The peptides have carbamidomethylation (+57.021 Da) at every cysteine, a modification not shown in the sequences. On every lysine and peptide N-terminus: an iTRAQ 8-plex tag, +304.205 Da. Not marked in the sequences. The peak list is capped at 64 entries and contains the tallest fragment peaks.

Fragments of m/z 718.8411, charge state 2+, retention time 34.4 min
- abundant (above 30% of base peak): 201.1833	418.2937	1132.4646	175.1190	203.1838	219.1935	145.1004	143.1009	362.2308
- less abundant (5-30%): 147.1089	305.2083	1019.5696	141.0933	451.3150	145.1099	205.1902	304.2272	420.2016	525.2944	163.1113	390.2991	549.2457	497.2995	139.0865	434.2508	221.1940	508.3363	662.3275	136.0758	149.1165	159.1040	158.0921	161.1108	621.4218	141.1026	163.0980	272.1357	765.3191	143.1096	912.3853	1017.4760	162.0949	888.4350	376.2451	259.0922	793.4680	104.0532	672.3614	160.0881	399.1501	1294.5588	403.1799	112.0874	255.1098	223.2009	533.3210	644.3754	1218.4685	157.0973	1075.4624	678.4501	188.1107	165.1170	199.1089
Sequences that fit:
1. GYFSEEMNR (confidence 0.99)
PTMs: only the fixed ones | Molecular formula: C55[13C]7H93N16[15N]O20S | Cleavages seen: 6 of 8 | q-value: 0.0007 | Species: Homo sapiens | Order not shown by the fragments: S4-E5, M7-N8
Interpreted peaks: 104.0532 (imm M), 112.0874 (imm R-NH3), 136.0758 (imm Y), 158.0921 (y1-NH3), 175.1190 (y1), 272.1357 (y2-NH3), 362.2308 (b1), 403.1799 (y3-NH3), 420.2016 (y3), 497.2995 (a2), 525.2944 (b2), 549.2457 (y4), 644.3754 (a3), 672.3614 (b3), 765.3191 (y6), 888.4350 (b5), 912.3853 (y7), 1017.4760 (b6), 1075.4624 (y8)

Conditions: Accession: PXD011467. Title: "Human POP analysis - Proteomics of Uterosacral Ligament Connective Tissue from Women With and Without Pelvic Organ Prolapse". The sample comes from Homo sapiens. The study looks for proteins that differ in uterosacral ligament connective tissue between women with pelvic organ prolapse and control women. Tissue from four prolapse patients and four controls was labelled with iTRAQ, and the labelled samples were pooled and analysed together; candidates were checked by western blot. Experimental condition: material: uterosacral ligament connective tissue. Digestion was done with trypsin. Spectra from Q Exactive.